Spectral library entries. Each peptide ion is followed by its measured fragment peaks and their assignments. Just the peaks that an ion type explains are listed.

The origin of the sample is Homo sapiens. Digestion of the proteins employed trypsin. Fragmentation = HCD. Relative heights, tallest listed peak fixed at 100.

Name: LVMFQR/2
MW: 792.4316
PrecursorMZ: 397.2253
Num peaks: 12
120.081 4 imm(F)
175.120 8 y_1
185.165 49 a_2
213.160 13 b_2
251.123 2 internal MF-CO
279.118 1 internal MF
286.151 7 y_2-NH3
303.179 2 y_2
450.247 19 y_3
564.265 2 y_4-NH3
581.288 100 y_4
680.355 17 y_5
Est. probability: 0.99

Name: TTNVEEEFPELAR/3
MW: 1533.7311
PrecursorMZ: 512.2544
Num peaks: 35
120.082 62 imm(F)
175.108 2 a_2
175.120 7 y_1
186.125 5 internal NV-CO
199.109 6 internal PE-CO
203.103 3 b_2
214.120 4 internal NV
227.104 8 internal PE
241.083 5 internal EE-H2O
246.157 4 y_2
259.094 5 internal EE
293.173 48 y_5²⁺
299.137 3 b_3-H2O
317.147 6 b_3
340.188 3 internal PEL
343.163 2 internal NVE
359.242 20 y_3
366.707 3 y_6²⁺
388.138 3 internal EEE
388.220 4 a_4
416.216 7 b_4
488.285 24 y_4
527.249 3 b_5-H2O
528.237 2 b_5-NH3
545.260 5 b_5
568.313 4 y_5-NH3
585.339 100 y_5
656.292 4 b_6-H2O
674.303 5 b_6
732.407 10 y_6
785.334 5 b_7-H2O
786.326 4 b_7-NH3
803.345 6 b_7
861.449 3 y_7
1119.538 3 y_9
Est. probability: 0.99

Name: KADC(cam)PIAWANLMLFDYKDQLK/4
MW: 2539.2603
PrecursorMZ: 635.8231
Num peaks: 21
104.054 13 imm(M)
120.081 40 imm(F)
129.102 67 y_1-H2O
130.086 14 y_1-NH3
136.076 46 imm(Y)
147.113 23 y_1
159.092 100 imm(W)
186.088 24 internal AN
200.139 22 b_2
228.134 15 internal NL
230.129 13 internal AW-CO
258.123 17 internal AW
299.171 15 internal ANL
475.197 48 b_4
503.284 17 y_4
685.333 14 b_6
756.370 31 b_7
794.440 17 y_6
909.468 16 y_7
1056.535 21 y_8
1169.618 13 y_9
Est. probability: 0.99